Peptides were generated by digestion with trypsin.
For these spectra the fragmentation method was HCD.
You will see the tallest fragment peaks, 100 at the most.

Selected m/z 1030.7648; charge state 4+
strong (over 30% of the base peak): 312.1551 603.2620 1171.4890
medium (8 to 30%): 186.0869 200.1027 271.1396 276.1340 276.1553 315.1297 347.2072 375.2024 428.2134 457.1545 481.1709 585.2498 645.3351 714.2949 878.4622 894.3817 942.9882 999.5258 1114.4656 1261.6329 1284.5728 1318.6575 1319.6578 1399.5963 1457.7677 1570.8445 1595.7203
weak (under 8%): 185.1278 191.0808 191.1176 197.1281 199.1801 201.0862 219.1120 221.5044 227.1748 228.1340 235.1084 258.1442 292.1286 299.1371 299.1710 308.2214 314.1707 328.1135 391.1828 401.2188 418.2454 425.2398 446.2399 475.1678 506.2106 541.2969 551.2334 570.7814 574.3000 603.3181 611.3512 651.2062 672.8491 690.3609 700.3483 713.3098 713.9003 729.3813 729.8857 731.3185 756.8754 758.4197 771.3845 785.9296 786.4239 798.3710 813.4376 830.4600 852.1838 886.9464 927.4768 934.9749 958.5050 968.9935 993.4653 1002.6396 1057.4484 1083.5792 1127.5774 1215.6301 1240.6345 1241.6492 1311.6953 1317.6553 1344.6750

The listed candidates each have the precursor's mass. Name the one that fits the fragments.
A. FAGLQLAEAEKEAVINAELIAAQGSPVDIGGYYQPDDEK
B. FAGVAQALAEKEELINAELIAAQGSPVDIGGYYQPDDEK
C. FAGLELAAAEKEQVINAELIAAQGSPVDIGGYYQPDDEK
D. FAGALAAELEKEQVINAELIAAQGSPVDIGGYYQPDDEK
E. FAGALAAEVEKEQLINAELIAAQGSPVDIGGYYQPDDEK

FAGVAQALAEKEELINAELIAAQGSPVDIGGYYQPDDEK, candidate B. Matched b and y ions per candidate: 23 for A, 32 for B, 23 for C, 23 for D and 25 for E.

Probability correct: 99%
Labelled peaks:
185.1278 → AL internal
186.0869 → NA internal
191.1176 → a2
197.1281 → PV internal
199.1801 → LI-28 internal
200.1027 → AQ internal
201.0862 → AE internal
219.1120 → b2
227.1748 → LI internal
228.1340 → IN internal
258.1442 → y2-18
271.1396 → AQA internal
276.1340 → b3
276.1553 → y2
292.1286 → YQ internal
299.1710 → VAQ internal
312.1551 → PVD internal
314.1707 → LAE internal
315.1297 → NAE internal
328.1135 → PDD internal
347.2072 → a4
375.2024 → b4
391.1828 → y3
418.2454 → a5
425.2398 → PVDI internal
428.2134 → INAE internal
446.2399 → b5
457.1545 → PDDE internal
506.2106 → y4
574.3000 → b6
585.2498 → y5-18
603.2620 → y5
645.3351 → b7
672.8491 → b13^2+
713.3098 → y6-18
714.2949 → y6-17
729.3813 → b14^2+
729.8857 → b14^2+ 13C
731.3185 → y6
758.4197 → b8
785.9296 → b15^2+
798.3710 → y14^2+
878.4622 → b17^2+
894.3817 → y7
942.9882 → b18^2+
958.5050 → b10
999.5258 → b19^2+
1057.4484 → y8
1114.4656 → y9
1171.4890 → y10
1215.6301 → b12
1284.5728 → y11
1311.6953 → b26^2+
1344.6750 → b13
1399.5963 → y12
1457.7677 → b14
1570.8445 → b15
1595.7203 → y14